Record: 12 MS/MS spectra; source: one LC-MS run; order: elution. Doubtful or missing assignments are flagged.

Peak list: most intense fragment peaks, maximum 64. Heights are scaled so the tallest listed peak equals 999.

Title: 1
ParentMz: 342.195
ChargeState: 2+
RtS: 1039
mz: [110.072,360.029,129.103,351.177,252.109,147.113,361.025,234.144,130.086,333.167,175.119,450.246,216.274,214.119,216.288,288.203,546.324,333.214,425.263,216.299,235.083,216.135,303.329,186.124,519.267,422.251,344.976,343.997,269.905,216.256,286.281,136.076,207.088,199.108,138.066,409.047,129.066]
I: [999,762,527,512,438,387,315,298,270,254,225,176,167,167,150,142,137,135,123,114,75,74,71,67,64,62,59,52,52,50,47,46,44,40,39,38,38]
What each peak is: 110.072 H immonium; 129.103 y1-H2O+; 130.086 y1-NH3+; 147.113 y1+; 214.119 int(AAA); 216.135 y2-H2O+; 234.144 y2+; 333.167 b4-H2O+; 333.214 y3+; 351.177 b4+; 422.251 a5+; 450.246 b5+; 519.267 b6-H2O+; 546.324 y6+
Candidate peptides:
1. HAAAVSK (65%)

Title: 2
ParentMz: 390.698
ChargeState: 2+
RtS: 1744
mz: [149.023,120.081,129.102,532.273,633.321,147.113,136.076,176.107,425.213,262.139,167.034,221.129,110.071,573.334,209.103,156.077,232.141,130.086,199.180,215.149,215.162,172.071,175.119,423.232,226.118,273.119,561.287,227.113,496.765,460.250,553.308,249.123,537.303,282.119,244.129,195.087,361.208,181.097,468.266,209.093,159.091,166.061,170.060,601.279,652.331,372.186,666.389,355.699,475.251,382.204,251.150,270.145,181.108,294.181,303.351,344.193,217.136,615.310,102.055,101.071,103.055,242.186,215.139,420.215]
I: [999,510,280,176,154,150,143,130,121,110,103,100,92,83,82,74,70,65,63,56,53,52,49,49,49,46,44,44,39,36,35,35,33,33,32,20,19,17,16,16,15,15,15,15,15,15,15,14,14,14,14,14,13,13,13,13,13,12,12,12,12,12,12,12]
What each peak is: 120.081 F immonium; 129.102 y1-H2O+; 130.086 y1-NH3+; 147.113 y1+; 221.129 a2+; 244.129 y2-H2O+; 249.123 b2+; 262.139 y2+; 273.119 int(TGN); 361.208 y3+; 372.186 int(TGNV); 475.251 y4+; 532.273 y5+; 615.310 y6-H2O+; 633.321 y6+
Candidate peptides:
1. FTGNVDK (95%)
Calculated monoisotopic mass: 779.3814 Da

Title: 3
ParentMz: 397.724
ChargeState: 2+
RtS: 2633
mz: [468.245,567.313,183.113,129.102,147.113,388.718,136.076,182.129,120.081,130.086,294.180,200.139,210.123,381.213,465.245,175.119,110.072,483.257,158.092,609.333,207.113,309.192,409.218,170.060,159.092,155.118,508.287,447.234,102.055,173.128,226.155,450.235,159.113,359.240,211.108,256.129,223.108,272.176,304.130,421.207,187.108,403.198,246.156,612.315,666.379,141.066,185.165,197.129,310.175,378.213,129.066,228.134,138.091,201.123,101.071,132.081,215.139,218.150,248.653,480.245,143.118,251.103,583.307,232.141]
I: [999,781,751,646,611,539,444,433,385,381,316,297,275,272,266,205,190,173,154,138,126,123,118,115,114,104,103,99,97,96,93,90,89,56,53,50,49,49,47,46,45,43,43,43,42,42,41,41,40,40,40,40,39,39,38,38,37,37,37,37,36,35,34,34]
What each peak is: 101.071 a1+; 120.081 F immonium; 129.102 y1-H2O+; 130.086 y1-NH3+; 147.113 y1+; 159.113 int(VS-CO); 187.108 int(VS); 200.139 a2+; 210.123 b2-H2O+; 211.108 b2-NH3+; 228.134 b2+; 294.180 y2+; 309.192 b3-H2O+; 310.175 b3-NH3+; 381.213 y3+; 388.718 precursor-H2O++; 421.207 int(VSSF); 450.235 y4-H2O+; 468.245 y4+; 483.257 b5-H2O+; 567.313 y5+; 666.379 y6+
Candidate peptides:
1. QVVSSFK (95%)
Calculated monoisotopic mass: 793.4334 Da

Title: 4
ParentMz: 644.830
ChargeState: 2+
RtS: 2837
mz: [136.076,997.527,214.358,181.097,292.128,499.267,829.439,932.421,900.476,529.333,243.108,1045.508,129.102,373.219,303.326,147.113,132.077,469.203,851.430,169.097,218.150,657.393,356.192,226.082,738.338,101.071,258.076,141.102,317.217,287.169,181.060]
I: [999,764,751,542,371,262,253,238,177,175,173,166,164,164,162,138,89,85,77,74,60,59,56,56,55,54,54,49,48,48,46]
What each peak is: 101.071 Q immonium; 129.102 y1-H2O+; 136.076 Y immonium; 141.102 int(PA-CO); 147.113 y1+; 169.097 int(PA); 292.128 b2+; 469.203 int(PAGDQ); 499.267 y10++; 529.333 y5+; 657.393 y6+; 829.439 y8+; 900.476 y9+; 997.527 y10+
Candidate peptides:
1. YQPAGDQPTAIK (98%)
Calculated monoisotopic mass: 1287.6459 Da

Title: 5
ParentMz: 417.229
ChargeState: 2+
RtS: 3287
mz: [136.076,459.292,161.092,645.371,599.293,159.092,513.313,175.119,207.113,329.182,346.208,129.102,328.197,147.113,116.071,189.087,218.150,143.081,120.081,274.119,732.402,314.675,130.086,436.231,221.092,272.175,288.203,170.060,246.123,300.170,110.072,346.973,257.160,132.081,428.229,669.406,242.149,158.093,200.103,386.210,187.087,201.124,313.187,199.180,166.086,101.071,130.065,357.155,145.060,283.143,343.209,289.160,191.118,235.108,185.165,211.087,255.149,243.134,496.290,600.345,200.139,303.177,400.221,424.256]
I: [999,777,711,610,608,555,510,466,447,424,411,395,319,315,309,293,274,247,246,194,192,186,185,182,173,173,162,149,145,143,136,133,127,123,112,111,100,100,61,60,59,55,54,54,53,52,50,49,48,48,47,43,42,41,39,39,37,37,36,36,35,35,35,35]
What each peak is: 101.071 Q immonium; 129.102 y1-H2O+; 130.086 y1-NH3+; 147.113 y1+; 159.092 W immonium; 161.092 a2+; 189.087 b2+; 200.103 int(QA); 200.139 y2-H2O+; 201.124 y2-NH3+; 218.150 y2+; 242.149 int(IQ); 246.123 int(SW-CO); 272.175 int(WI-CO); 274.119 int(SW); 300.170 int(WI); 313.187 int(IQA); 314.675 y5-NH3++; 328.197 y3-H2O+; 329.182 y3-NH3+; 346.208 y3+; 357.155 b3-H2O+; 428.229 int(WIQ); 459.292 y4+; 645.371 y5+; 732.402 y6+
Candidate peptides:
1. TSWIQAK (95%)
Calculated monoisotopic mass: 832.4443 Da

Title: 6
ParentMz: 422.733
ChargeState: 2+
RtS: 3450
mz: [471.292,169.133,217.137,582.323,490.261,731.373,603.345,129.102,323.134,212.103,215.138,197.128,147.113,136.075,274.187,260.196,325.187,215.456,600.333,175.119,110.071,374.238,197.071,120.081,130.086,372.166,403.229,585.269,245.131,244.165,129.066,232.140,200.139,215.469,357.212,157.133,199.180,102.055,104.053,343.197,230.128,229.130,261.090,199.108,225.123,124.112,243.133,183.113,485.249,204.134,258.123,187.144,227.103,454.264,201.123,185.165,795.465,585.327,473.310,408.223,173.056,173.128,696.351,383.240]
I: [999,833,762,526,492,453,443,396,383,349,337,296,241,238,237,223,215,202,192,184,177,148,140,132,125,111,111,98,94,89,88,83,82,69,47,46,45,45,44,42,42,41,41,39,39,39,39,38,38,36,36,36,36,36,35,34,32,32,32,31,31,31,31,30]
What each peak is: 102.055 E immonium; 104.053 M immonium; 129.102 y1-H2O+; 130.086 y1-NH3+; 147.113 y1+; 217.137 a2+; 245.131 b2+; 260.196 y2+; 325.187 int(PNL); 357.212 y3-NH3+; 374.238 y3+; 454.264 y4-NH3+; 471.292 y4+; 582.323 y5-H2O+; 585.269 b5+; 600.333 y5+; 731.373 y6+
Candidate peptides:
1. IMEPNLK (95%)
Calculated monoisotopic mass: 843.4524 Da

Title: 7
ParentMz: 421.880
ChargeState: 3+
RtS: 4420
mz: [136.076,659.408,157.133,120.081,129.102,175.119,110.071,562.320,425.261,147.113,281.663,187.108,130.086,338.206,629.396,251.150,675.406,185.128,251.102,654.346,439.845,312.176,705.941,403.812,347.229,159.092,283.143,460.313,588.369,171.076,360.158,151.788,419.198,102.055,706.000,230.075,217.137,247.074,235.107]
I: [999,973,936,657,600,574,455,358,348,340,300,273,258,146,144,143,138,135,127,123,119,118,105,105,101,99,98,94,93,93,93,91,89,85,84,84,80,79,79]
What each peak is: 110.071 H immonium; 175.119 y1+; 230.075 b2+; 281.663 y4++; 312.176 y2+; 338.206 y5++; 360.158 int(DML); 425.261 y3+; 562.320 y4+; 675.406 y5+
Candidate peptides:
1. DNDMLLHLHR (95%)
Calculated monoisotopic mass: 1262.6190 Da

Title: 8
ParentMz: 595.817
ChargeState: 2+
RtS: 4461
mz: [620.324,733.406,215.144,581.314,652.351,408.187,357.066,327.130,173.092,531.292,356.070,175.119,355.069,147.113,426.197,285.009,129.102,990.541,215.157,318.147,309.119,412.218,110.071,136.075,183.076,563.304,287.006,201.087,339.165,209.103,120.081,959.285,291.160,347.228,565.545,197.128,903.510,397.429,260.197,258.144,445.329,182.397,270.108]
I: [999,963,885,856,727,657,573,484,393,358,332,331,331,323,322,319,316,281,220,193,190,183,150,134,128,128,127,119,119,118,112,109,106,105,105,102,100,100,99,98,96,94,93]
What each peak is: none
Candidate peptides: unassigned

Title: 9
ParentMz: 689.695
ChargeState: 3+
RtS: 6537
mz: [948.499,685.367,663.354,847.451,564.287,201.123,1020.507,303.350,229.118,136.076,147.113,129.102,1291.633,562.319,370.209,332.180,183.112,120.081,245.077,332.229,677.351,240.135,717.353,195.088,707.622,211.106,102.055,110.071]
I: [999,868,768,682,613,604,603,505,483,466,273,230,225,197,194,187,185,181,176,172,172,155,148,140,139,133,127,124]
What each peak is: none
Candidate peptides: no peptide assigned

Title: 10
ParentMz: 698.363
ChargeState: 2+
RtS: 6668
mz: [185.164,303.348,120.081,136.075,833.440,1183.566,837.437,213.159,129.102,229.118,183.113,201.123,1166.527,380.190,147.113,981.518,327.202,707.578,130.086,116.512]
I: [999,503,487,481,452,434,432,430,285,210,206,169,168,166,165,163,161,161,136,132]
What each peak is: none
Candidate peptides: not identified

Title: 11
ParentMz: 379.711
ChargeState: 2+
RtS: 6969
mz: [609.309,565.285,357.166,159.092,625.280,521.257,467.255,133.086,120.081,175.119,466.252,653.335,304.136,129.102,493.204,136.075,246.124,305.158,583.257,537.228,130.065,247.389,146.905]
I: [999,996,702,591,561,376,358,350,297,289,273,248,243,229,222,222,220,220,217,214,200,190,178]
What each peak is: none
Candidate peptides: no reliable match

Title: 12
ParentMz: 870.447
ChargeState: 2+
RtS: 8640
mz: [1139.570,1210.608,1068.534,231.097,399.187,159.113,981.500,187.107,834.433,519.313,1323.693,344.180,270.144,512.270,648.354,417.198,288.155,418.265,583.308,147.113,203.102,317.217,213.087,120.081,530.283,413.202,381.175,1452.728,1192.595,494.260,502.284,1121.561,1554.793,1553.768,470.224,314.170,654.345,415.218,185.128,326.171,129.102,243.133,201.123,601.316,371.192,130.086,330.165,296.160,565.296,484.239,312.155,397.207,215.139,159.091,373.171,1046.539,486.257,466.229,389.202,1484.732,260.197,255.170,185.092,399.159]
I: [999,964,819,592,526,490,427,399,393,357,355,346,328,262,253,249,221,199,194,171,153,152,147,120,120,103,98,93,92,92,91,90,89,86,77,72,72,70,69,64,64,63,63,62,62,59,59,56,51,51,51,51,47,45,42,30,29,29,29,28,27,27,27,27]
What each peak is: 120.081 F immonium; 129.102 y1-H2O+; 130.086 y1-NH3+; 147.113 y1+; 159.091 W immonium; 201.123 b2+; 260.197 y2+; 317.217 y3+; 326.171 int(ELT-H2O); 344.180 int(ELT); 415.218 int(ELTA); 418.265 y4+; 502.284 y5-NH3+; 519.313 y5+; 583.308 b6-H2O+; 601.316 b6+; 648.354 y6+; 654.345 b7-H2O+; 834.433 y7+; 981.500 y8+; 1068.534 y9+; 1121.561 y10-H2O+; 1139.570 y10+
Candidate peptides:
1. SIGELTASFWETTGLK (75%)

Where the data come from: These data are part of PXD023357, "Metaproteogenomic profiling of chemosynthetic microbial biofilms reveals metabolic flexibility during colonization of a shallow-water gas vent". The sample: organism: microbial mat metagenome (Epsilon- and Gammaproteobacteria); material: filamentous microbial biofilm; setting: shallow-water marine gas vent, about 3 m depth; extract: total protein, Laemmli buffer and urea, in-gel trypsin digest; method: label-free nanoLC-MS/MS, C18, Q Exactive HF, data-dependent acquisition. Digestion: trypsin.